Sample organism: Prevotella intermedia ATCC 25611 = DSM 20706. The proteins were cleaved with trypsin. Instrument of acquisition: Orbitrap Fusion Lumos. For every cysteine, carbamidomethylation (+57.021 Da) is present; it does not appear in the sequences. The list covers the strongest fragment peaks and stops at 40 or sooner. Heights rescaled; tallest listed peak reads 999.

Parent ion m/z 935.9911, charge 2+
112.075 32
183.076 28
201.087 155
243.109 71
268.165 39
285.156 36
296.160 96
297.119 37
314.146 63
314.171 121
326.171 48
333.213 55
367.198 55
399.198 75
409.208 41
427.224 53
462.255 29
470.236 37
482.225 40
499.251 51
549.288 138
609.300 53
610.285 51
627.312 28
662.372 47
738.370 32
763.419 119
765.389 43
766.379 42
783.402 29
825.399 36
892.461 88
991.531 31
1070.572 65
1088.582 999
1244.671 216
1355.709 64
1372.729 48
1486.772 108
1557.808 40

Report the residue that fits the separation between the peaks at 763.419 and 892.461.
Spacing 129.042 -> glutamate (E), residue mass 129.043.

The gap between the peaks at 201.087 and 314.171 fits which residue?
Here the gap is 113.084, a match for leucine or isoleucine (L/I) with its residue mass of 113.084.

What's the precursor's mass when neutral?
Subtract 1.00728 from the m/z and multiply the result by 2: 1869.968 Da.

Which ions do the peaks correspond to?
333.213 → y3 +SVK
462.255 → y4 +E
549.288 → y5 +S
662.372 → y6 +I
763.419 → y7 +T
892.461 → y8 +E
991.531 → y9 +V
1088.582 → y10 +P
1244.671 → y11 +K(+27.99)
1372.729 → y12 +Q
1486.772 → y13 +N
1557.808 → y14 +A
201.087 → b2 +EA
314.171 → b3 +L
499.251 → b5 +AN
627.312 → b6 +Q
783.402 → b7 +K(+27.99)
1070.572 → y10-H2O
1355.709 → y12-NH3
183.076 → b2-H2O
296.160 → b3-H2O
367.198 → b4-H2O
482.225 → b5-NH3
609.300 → b6-H2O
610.285 → b6-NH3
765.389 → b7-H2O
766.379 → b7-NH3
243.109 → int NQ
285.156 → int QK(+27.99)
314.146 → int ANQ
326.171 → int PVE
399.198 → int NQK(+27.99)
470.236 → int ANQK(+27.99)

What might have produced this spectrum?
EALANQK(+27.99)PVETISESVK (probable, 90%)

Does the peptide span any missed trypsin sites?
None were missed.

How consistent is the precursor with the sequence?
Calculated m/z 935.9915 implies an error of -0.4 ppm.

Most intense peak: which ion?
Peak m/z 1088.582 -> y10: the last 10 residues (PVETISESVK), charge 1+.